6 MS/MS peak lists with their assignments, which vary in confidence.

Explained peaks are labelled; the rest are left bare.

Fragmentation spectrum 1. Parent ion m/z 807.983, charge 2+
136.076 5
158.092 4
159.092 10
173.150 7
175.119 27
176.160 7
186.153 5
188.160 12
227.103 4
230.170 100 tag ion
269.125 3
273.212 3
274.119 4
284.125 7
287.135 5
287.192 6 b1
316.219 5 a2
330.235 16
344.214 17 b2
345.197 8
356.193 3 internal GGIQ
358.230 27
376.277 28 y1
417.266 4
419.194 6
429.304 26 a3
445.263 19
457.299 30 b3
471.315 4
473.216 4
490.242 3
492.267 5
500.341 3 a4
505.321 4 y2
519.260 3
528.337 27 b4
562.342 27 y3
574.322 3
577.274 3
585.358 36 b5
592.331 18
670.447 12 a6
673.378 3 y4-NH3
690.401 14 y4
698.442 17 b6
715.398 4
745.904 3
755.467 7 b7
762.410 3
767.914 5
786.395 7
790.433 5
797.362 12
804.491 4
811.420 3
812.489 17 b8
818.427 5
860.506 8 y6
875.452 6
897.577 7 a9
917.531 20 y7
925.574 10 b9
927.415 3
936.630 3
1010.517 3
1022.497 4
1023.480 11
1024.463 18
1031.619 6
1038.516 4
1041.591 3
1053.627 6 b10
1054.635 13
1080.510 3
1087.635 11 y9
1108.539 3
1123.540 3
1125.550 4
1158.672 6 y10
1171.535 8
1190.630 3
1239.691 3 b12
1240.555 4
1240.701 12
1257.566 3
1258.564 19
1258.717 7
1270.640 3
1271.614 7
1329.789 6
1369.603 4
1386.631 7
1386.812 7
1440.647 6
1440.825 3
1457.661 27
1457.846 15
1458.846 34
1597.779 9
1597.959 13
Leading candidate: [TMT6plex]-GGLAGIGGIQGEK[TMT6plex]
How sure: 99%
Close rivals: -
Bond coverage: 12 of 12

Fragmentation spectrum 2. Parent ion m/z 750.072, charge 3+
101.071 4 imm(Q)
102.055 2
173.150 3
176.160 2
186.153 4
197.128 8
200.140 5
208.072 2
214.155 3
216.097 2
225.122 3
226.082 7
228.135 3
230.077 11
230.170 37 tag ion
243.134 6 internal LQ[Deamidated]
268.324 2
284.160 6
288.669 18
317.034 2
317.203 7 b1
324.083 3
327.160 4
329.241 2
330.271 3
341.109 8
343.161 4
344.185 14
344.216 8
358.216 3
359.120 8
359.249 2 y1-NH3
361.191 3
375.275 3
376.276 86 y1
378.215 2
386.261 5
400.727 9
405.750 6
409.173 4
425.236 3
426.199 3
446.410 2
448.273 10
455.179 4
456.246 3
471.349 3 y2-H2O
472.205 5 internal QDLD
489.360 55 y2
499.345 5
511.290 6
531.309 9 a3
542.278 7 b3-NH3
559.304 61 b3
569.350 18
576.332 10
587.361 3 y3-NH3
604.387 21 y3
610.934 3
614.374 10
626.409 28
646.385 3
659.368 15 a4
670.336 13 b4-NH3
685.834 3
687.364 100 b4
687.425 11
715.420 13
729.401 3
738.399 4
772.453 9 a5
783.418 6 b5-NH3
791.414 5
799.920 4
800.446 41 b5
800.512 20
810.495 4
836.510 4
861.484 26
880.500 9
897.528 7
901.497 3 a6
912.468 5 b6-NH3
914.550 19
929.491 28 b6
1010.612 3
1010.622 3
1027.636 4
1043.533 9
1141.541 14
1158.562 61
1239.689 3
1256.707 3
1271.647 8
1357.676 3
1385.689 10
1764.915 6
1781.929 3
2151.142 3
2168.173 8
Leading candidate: [TMT6plex]-SNQQLQ[Deamidated]QDLDLMDIK[TMT6plex]
How sure: 80%
Close rivals: [TMT6plex]-SNQQLQQDLDLMDIK[TMT6plex] selected as M+1, 10%
A deamidated peptide is hard to tell from a heavier isotope of the unmodified one.

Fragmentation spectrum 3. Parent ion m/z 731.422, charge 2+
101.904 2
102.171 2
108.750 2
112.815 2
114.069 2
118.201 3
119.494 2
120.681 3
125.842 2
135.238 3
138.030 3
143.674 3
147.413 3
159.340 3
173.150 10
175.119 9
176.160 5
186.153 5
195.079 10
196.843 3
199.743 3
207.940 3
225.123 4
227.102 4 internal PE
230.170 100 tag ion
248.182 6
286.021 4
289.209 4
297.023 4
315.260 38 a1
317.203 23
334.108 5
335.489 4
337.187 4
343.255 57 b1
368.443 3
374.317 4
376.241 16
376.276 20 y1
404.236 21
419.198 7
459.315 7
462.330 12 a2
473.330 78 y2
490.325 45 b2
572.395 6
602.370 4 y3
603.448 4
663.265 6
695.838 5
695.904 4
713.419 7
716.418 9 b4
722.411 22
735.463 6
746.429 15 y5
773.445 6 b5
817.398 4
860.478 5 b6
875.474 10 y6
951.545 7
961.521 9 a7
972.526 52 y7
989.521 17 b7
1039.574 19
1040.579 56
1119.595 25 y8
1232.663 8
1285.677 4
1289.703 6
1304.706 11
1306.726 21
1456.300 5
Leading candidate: [TMT6plex]-IFPEGSEPK[TMT6plex]
How sure: 99%
Close rivals: -
Bond coverage: 8 of 8

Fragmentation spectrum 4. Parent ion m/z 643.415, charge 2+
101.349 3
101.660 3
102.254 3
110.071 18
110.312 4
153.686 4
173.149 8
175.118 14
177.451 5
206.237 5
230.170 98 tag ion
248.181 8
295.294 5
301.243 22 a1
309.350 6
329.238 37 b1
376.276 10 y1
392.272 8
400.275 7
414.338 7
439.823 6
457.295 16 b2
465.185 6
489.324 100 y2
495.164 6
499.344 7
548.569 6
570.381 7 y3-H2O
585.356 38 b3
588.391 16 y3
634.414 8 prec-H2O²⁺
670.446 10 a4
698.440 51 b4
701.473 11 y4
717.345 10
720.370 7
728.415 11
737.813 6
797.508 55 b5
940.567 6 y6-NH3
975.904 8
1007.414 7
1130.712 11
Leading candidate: [TMT6plex]-VQQLVP[Oxidation]K[TMT6plex]
How sure: 90%
Close rivals: -
Bond coverage: 6 of 6

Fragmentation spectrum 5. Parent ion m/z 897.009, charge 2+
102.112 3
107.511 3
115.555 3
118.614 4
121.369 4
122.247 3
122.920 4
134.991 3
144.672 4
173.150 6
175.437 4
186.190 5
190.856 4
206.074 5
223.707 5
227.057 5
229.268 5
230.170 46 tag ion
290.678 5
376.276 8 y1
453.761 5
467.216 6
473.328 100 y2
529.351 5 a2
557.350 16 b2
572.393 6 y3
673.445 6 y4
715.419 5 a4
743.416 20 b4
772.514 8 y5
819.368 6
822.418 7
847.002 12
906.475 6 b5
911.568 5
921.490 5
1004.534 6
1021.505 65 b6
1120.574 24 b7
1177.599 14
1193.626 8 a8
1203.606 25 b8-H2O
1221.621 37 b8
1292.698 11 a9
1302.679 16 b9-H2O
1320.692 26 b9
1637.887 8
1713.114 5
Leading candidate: [TMT6plex]-VK[Succinyl]GEYDVTVPK[TMT6plex]
How sure: 90%
Close rivals: -
Bond coverage: 8 of 10

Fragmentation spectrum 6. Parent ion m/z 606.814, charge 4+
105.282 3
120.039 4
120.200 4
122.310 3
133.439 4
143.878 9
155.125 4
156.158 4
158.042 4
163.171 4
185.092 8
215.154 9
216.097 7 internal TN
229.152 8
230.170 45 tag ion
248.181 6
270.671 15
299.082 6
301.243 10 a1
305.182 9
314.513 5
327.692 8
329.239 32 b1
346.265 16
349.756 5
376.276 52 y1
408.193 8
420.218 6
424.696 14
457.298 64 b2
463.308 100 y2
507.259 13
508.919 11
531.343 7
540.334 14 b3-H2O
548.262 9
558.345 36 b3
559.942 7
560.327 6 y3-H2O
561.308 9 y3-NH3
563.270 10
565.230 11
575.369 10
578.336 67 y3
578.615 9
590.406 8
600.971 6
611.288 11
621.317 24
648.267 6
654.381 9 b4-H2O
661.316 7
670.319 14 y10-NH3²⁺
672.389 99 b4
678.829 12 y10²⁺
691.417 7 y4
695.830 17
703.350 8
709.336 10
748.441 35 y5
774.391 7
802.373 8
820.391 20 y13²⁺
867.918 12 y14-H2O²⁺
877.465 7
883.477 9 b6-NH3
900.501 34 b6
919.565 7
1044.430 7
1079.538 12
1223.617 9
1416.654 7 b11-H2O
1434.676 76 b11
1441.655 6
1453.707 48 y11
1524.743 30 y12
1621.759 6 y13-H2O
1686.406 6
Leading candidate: [TMT6plex]-VQTNLDAPDVNIEGLDSK[TMT6plex] with a calcium ion in place of two protons (+37.947 Da) (unlocalised)
How sure: 90%
Close rivals: -

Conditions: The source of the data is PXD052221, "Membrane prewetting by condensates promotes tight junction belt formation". Sample: Canis lupus familiaris. The proteins were cleaved with trypsin. Note that the instrument was Orbitrap Fusion Lumos.